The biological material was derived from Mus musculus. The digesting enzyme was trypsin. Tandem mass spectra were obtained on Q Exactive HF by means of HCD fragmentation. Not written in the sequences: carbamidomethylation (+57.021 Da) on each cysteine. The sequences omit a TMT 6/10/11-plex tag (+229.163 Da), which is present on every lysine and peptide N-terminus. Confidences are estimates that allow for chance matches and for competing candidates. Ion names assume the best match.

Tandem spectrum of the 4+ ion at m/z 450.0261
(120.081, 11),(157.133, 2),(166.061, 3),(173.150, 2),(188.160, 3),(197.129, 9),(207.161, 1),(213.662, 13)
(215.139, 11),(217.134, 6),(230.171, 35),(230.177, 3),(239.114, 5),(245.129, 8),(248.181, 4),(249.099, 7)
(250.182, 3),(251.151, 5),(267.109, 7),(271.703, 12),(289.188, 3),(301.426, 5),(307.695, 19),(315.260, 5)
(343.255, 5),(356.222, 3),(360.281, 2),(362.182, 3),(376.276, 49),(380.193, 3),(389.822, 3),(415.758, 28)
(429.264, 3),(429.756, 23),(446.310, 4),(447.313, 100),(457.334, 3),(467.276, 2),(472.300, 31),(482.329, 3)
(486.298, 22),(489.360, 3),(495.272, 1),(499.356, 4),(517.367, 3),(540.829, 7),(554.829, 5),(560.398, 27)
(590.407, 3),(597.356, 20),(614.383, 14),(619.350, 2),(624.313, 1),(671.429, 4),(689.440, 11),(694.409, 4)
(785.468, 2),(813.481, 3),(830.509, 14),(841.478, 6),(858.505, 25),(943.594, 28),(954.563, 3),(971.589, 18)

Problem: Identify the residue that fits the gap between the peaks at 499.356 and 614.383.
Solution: The peaks are 115.027 apart, matching aspartate (D) with residue mass 115.027.

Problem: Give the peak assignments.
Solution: 376.276 is y1, 447.313 is y2, 560.398 is y3, 689.440 is y4, 343.255 is b1, 499.356 is b2, 250.182 is b2^2, 614.383 is b3, 307.695 is b3^2, 356.222 is b4^2, 858.505 is b5, 429.756 is b5^2, 971.589 is b6, 486.298 is b6^2, 554.829 is b7^2, 619.350 is b8^2, 671.429 is y4-H2O, 482.329 is b2-NH3, 597.356 is b3-NH3, 694.409 is b4-NH3, 841.478 is b5-NH3, 954.563 is b6-NH3, 315.260 is a1, 830.509 is a5, 943.594 is a6, 217.134 is int(PF-CO), 239.114 is int(HE-CO), 245.129 is int(PF), 249.099 is int(HE-H2O), 251.151 is int(IH), 267.109 is int(HE), 362.182 is int(IHE-H2O), 380.193 is int(IHE), 495.272 is int(PFIH), 624.313 is int(PFIHE), 120.081 is Imm-F, 230.171 is tag ion

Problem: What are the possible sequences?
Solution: IRDPFIHEIAK
Confidence in the match: confident

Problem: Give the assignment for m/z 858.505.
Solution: That peak, m/z 858.505, is b5: the first 5 residues (IRDPF), charge 1+.